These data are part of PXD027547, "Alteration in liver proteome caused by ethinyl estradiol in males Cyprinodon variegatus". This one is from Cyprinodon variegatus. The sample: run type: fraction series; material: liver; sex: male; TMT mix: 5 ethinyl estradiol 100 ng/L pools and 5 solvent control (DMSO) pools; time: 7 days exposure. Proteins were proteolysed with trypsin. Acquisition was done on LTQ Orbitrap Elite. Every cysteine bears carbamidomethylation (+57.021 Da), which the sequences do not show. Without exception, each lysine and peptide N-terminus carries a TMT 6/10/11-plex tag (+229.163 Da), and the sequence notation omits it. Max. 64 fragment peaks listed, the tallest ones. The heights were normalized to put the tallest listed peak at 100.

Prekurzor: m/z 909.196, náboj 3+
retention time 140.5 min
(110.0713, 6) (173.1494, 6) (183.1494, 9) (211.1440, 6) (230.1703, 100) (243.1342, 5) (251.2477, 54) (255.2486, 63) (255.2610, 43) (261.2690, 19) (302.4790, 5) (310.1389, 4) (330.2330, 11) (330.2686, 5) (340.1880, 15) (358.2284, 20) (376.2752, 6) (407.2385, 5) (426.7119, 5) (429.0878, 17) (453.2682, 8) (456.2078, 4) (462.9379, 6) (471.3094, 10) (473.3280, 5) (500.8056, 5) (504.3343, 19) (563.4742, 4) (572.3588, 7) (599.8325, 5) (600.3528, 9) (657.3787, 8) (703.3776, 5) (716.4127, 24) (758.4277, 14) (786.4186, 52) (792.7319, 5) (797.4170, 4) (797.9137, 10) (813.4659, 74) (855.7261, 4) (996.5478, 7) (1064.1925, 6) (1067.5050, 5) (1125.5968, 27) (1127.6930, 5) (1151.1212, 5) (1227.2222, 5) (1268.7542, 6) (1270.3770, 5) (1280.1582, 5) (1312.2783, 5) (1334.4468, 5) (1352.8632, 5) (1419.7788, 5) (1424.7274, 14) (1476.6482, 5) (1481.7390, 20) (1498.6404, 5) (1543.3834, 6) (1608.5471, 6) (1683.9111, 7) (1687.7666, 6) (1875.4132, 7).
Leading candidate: QLEGEPIEIVFAKPPDQK
Posterior probability: 99%
PTMs: only the fixed ones | Theoretical neutral mass: 2724.5671 Da | Bond coverage: 11 of 17 | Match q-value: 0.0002
Fragment assignments:
| m/z | ion |
|---|---|
| 230.1703 | tag ion |
| 310.1389 | internal-PPD |
| 330.2330 | a1 |
| 340.1880 | internal-EPI |
| 358.2284 | b1 |
| 376.2752 | y1 |
| 407.2385 | y5^2 |
| 453.2682 | internal-PIEI |
| 471.3094 | b2 |
| 504.3343 | y2 |
| 572.3588 | a3 |
| 600.3528 | b3 |
| 657.3787 | b4 |
| 716.4127 | y4 |
| 758.4277 | a5 |
| 786.4186 | b5 |
| 813.4659 | y5 |
| 996.5478 | b7 |
| 1125.5968 | b8 |